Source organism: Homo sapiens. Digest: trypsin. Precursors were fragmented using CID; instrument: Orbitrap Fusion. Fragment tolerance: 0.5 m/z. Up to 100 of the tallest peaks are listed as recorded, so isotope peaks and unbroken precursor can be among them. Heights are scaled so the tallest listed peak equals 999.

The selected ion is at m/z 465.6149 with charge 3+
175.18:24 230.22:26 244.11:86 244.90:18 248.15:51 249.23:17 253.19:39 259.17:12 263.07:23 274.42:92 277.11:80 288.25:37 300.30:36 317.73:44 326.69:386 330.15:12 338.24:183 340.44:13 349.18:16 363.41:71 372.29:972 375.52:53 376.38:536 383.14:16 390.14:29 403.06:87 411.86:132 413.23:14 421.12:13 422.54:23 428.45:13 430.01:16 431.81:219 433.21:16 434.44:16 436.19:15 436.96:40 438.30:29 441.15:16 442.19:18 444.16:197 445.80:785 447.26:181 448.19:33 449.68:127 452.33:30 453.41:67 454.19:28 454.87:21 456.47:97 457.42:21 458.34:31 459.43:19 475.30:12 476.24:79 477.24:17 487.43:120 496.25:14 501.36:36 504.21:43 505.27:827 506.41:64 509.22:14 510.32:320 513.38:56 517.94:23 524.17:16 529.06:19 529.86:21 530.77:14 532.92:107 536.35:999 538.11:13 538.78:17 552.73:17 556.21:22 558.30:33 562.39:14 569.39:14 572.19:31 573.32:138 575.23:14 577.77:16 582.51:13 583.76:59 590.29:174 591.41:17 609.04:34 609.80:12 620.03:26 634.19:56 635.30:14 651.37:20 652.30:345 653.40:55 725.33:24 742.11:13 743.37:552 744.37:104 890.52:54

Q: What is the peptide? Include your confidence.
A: [TMT6plex]-TIEK[Acetyl]FEK[TMT6plex]
Conf.: very strong, 99%

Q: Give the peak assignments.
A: y3++ = 326.69 | b4++ = 372.29 | y1 = 376.38 | y4++ = 411.86 | b2 = 444.16 | b5++ = 445.80 | y5++ = 476.24 | y2 = 505.27 | y2 isotope = 506.41 | b6++ = 510.32 | y6++ = 532.92 | b3 = 573.32 | y3 = 652.30 | y3 isotope = 653.40 | b4 = 743.37 | b4 isotope = 744.37 | b5 = 890.52

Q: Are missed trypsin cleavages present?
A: No missed cleavages.

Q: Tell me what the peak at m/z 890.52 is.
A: m/z 890.52 is assigned as b5, that is, the first 5 residues (TIEKF), charge 1+.